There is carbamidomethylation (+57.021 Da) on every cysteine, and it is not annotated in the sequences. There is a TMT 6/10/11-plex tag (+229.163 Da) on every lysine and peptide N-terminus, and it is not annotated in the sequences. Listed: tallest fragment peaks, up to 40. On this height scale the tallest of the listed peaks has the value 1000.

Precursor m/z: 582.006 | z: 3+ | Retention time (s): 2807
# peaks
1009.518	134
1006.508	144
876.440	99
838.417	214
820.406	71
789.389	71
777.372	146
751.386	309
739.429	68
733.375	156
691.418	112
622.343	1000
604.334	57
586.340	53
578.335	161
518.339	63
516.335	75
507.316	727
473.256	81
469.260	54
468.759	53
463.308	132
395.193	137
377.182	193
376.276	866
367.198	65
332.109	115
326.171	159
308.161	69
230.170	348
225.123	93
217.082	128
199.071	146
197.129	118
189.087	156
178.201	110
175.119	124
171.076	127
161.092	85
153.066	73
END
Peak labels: y1 (376.276); y2 (463.308); y3 (578.335); y4 (691.418); b5 (739.429); b7-H2O^2+ (468.759); tag ion (230.170); b7-H2O^2+ M+1 (469.260)
Hits:
1) HLTSAQSVLDSK, 0.90
Modifications: only the fixed ones
Monoisotopic mass: 1742.9932 Da
Bond coverage: 5 of 11
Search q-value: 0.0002
From protein: 3-beta-hydroxysteroid-Delta(8),Delta(7)-isomerase (Ebp, P70245)
Residues: 210-221
Taxon: Mus musculus
Residues the ladder does not order: H1-A5, Q6-V8

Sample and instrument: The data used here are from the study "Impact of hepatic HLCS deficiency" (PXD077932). organism=Mus musculus. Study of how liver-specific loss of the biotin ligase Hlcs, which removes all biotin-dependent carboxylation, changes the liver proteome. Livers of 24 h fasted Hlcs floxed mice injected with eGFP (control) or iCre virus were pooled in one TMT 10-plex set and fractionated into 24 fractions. Sample conditions: run type: fraction series; material: liver; genotype: Hlcs floxed; time: 24 h fasted; tmt mix: eGFP-injected control and iCre-injected Hlcs liver knockout; fraction: 6. Protein digestion was performed with trypsin. Instrument used: Orbitrap Fusion Lumos. Fragmentation used: HCD.